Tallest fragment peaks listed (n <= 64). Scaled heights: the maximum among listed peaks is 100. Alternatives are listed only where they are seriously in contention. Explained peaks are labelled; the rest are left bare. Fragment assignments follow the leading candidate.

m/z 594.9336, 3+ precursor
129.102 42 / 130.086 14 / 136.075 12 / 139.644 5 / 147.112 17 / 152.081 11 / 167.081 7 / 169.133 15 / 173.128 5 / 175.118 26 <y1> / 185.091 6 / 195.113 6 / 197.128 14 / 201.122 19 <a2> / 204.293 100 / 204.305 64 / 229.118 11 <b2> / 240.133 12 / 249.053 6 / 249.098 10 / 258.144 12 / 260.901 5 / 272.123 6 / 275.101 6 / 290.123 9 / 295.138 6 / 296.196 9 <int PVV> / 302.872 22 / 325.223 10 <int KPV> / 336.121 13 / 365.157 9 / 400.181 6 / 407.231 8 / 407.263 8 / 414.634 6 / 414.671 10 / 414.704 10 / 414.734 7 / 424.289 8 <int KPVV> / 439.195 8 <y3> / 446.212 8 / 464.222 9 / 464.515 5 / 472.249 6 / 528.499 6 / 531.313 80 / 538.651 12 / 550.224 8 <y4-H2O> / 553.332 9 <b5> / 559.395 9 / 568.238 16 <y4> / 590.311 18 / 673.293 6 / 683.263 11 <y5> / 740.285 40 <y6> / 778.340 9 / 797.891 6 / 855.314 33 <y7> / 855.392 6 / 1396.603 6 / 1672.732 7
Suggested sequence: VEKPVVEM[Oxidation]DGDEM[Dioxidation]TR (prob. 0.85)
Modified residues: oxidation on M8 and dioxidation on M13
Theoretical neutral mass: 1781.7812 Da
Error: -1.2 ppm
Explained intensity: 24%
Backbone bonds with an ion: 8 of 14
Species: Mus musculus
Residues the ladder does not order: V1-E2, K3-V5, V6-M8, M13-T14

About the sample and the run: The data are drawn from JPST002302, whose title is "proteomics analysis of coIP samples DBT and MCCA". Sampled organism(s): Mus musculus. Heart lysates in RIPA buffer immunoprecipitated with anti-DBT, anti-MCCA or IgG on protein G beads; tryptic peptides analysed label-free by nanoLC C18 on Q Exactive HF, positive ESI, data-dependent acquisition. Experimental condition: genotype: wild type; treatment: anti-MCCA antibody pull-down. The enzyme used for digestion was trypsin. Peptides were fragmented with HCD.